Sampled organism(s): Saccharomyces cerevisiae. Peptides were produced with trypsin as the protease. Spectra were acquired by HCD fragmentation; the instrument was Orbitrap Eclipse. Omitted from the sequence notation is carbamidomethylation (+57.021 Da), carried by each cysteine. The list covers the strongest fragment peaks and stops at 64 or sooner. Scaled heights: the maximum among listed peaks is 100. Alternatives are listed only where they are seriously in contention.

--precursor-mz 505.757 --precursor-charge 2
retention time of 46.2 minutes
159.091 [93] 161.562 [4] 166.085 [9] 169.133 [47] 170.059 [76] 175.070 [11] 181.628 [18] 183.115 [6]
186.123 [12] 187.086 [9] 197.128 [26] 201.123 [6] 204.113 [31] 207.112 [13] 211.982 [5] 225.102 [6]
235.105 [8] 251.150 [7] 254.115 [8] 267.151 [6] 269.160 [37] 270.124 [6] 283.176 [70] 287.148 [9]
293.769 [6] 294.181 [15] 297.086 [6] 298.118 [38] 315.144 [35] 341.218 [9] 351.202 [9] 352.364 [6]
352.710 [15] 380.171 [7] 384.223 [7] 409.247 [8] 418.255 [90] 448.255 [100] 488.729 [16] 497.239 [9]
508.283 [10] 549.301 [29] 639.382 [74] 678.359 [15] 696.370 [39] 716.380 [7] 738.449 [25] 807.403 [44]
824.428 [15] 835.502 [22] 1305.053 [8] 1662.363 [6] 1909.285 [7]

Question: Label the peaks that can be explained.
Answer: immonium W = 159.09, y(1) = 166.09, internal PGK = 283.18, a(2) = 287.15, y(2) = 294.18, b(2)-NH3 = 298.12, b(2) = 315.14, y(3) = 351.20, internal TPGK = 384.22, y(4) = 448.26, precursor-NH3++ = 497.24, y(5) = 549.30, y(6)-H2O = 678.36, y(6) = 696.37, y(7)-NH3 = 807.40, y(7) = 824.43

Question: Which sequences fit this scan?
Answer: WQFTPGKF 99%

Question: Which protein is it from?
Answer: V-type proton ATPase catalytic subunit A (VMA1, P17255), residues 140 to 147.

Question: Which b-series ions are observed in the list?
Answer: b2.

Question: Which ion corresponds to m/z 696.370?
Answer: m/z 696.370 = y(6); the last 6 residues (FTPGKF), charge 1+.

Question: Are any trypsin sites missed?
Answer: The enzyme failed to cut after K7, giving a count of 1.